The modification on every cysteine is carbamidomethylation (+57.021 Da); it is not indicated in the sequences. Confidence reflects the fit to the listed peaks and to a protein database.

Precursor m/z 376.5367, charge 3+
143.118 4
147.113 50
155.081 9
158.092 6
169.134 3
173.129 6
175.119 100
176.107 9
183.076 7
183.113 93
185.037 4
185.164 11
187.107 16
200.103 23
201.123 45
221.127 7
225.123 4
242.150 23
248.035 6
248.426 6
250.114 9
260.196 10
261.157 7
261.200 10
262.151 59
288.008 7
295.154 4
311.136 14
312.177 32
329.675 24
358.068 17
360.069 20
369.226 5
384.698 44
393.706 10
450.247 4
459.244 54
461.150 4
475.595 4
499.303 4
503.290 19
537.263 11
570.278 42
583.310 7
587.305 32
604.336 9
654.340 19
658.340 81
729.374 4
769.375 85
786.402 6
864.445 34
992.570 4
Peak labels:
  175.119 y1+
  312.177 y2+
  459.244 y3+
  587.305 y4+
  658.340 y5+
  329.675 y5++
  786.402 y6+
  393.706 y6++
  450.247 y7++
  158.092 y1-NH3+
  295.154 y2-NH3+
  570.278 y4-NH3+
  769.375 y6-NH3+
  201.123 a2+
  200.103 internal QA
  242.150 internal LQ
Candidates, best first:
1) EVLQAQFHR: confident
Modifications: none
Precursor mass error: -0.1 ppm
From protein: Ribosomal RNA-processing protein 12-like conserved domain-containing protein (CELE_Y46E12BL.2, Q965N8)
Position in protein: 181-189
Observed mass: 1126.588 Da
Order not fixed by the main ion series: E1-V2

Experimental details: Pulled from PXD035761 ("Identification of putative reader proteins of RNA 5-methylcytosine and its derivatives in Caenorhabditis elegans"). Organism: Caenorhabditis elegans. The sample: material: whole worm lysate, RNA bait pulldown; time: gravid adult; medium: NGM plates with E. coli HB101. Digestion of the proteins employed trypsin. Data acquired on Q Exactive. Fragment peaks have been charge-reduced to 1+ wherever their charge could be determined.